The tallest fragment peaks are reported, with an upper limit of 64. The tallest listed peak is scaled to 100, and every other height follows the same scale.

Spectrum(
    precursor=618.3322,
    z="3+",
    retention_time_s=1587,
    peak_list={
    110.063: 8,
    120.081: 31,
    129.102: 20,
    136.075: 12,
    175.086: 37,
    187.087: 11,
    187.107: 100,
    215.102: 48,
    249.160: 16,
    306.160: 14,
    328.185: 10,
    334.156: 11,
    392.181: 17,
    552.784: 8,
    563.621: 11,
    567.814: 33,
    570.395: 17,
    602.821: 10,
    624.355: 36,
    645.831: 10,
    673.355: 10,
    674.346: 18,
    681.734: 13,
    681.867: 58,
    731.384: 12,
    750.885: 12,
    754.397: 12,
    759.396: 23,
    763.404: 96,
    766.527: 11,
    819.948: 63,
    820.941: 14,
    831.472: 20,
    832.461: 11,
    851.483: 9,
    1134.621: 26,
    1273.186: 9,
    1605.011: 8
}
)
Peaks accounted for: 1134.62 = y11, 567.81 = y11^2, 624.36 = y12^2, 681.87 = y13^2, 763.40 = y14^2, 819.95 = y15^2, 215.10 = b2, 328.19 = b3, 129.10 = y1-H2O, 832.46 = y7-H2O, 673.36 = y13-NH3^2, 754.40 = y14-H2O^2, 187.11 = a2, 392.18 = IYD internal, 120.08 = imm(F), 136.08 = imm(Y)
Candidate peptides:
- DVIYDIGGGIKNDKAFK: 0.90
Mods: none
Molecular formula: C84H133N21O26
Calculated monoisotopic mass: 1851.9731 Da
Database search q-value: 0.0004
Source protein: NADH-quinone oxidoreductase subunit NuoF (CPZ25_006595, A0A4P9C6A1)
Protein positions: 365-381
Taxon: Eubacterium maltosivorans
Precursor neutral mass: 1851.975 Da

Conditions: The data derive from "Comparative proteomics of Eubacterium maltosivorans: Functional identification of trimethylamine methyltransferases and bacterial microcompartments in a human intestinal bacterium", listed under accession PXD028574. Organism: Eubacterium maltosivorans. Conditions of this sample: material: cells; medium: basal medium with 2.5 g/L peptone and 2.5 g/L yeast extract; treatment: betaine; dose: 20 mM; time: late exponential phase. The digest was prepared with trypsin. Fragmentation: HCD; instrument: Orbitrap Exploris 480.